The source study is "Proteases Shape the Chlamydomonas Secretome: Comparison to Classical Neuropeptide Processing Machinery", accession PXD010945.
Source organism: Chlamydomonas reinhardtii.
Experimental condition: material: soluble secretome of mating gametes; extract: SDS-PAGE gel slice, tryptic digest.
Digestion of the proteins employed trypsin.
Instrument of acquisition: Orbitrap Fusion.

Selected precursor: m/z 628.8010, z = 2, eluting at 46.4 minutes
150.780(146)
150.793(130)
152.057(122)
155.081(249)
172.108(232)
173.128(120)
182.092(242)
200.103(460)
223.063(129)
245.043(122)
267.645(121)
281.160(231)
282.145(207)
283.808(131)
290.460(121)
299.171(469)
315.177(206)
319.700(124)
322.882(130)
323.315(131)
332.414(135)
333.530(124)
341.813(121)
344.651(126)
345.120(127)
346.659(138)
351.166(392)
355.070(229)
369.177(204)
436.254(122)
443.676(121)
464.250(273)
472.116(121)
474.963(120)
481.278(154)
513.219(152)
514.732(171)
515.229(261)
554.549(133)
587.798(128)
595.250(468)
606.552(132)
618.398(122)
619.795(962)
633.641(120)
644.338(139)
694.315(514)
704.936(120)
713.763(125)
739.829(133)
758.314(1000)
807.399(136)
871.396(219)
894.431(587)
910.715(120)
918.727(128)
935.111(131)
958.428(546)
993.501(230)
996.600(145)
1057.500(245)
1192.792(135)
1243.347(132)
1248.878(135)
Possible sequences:
#1 QAVSIYTDM[Oxidation]GR, probability 99%
PTMs: oxidation on M9 | Formula: C52H85N15O19S | Calculated mass: 1255.5867 Da | Error: +0.6 ppm | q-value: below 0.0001 | Stretches of unproven order: Q1-A2, T7-R11
Annotation:
595.250: y5
758.314: y6
871.396: y7
958.428: y8
1057.500: y9
200.103: b2
299.171: b3
315.177: y3-64
694.315: y6-64
807.399: y7-64
894.431: y8-64
993.501: y9-64
182.092: b2-18
281.160: b3-18
282.145: b3-17
369.177: b4-17
481.278: b5-18
644.338: b6-18
172.108: a2
619.795: precursor-18^2